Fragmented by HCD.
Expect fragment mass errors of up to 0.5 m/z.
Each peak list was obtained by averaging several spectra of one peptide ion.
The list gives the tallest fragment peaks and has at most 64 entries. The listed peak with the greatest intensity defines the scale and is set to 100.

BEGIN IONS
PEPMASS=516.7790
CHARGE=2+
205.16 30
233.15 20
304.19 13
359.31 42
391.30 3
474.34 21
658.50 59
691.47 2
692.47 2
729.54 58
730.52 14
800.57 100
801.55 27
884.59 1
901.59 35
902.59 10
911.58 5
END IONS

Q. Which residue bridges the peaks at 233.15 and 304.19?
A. For a gap of 71.04, the match is alanine (A), with residue mass 71.04.

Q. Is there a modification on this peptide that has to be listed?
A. None.

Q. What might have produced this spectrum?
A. MTAALADALR (prob. 0.99)

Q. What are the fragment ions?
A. y(3) +ALR (359.31), y(4) +D (474.34), y(6) +LA (658.50), y(7) +A (729.54), y(8) +A (800.57), y(9) +T (901.59), b(2) +MT (233.15), b(3) +A (304.19), y(9)-NH3 (884.59), a(2) (205.16), y(7) isotope (730.52), y(8) isotope (801.55), y(9) isotope (902.59)

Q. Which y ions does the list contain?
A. y3, y4, y6, y7, y8 and y9.

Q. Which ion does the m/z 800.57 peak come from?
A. The peak at m/z 800.57 belongs to y(8), i.e. the last 8 residues (AALADALR), charge 1+.